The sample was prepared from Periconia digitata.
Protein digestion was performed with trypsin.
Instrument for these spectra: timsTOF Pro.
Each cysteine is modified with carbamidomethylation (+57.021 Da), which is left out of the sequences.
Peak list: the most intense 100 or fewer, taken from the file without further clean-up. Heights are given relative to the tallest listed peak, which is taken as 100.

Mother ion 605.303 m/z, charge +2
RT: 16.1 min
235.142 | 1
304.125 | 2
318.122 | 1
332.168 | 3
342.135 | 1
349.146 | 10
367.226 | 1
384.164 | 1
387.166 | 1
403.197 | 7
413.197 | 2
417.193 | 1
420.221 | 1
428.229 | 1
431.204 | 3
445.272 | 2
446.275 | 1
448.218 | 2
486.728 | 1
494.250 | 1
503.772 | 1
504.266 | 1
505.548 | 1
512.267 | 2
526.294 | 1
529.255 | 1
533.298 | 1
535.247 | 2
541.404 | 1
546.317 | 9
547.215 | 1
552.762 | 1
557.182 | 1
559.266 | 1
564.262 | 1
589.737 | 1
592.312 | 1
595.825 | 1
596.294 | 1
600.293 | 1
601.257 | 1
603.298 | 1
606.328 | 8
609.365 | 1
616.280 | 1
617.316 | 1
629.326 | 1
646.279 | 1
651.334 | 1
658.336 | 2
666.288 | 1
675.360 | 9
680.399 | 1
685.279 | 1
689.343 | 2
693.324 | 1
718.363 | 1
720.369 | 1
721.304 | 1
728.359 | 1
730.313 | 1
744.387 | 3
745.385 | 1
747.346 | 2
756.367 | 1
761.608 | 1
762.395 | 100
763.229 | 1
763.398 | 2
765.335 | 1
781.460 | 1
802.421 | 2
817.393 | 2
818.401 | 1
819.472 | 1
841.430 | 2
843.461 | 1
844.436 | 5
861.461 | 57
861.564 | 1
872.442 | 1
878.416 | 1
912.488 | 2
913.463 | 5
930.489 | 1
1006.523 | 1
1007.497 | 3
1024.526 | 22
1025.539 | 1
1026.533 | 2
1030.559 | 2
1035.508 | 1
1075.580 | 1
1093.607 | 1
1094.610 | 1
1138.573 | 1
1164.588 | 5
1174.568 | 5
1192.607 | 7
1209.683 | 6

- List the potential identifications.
  ANYVSETIQGK (prob. 0.99)

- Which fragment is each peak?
  445.272 = y4; 546.317 = y5; 675.360 = y6; 762.395 = y7; 861.461 = y8; 1024.526 = y9; 1138.573 = y10; 349.146 = b3; 448.218 = b4; 535.247 = b5; 765.335 = b7; 878.416 = b8; 658.336 = y6-NH3; 744.387 = y7-H2O; 843.461 = y8-H2O; 844.436 = y8-NH3; 1006.523 = y9-H2O; 1007.497 = y9-NH3; 646.279 = b6-H2O; 420.221 = a4; 596.294 = parent-H2O^2; 417.193 = int. VSET; 745.385 = y7-H2O 13C; 763.398 = y7 13C

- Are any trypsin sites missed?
  None present.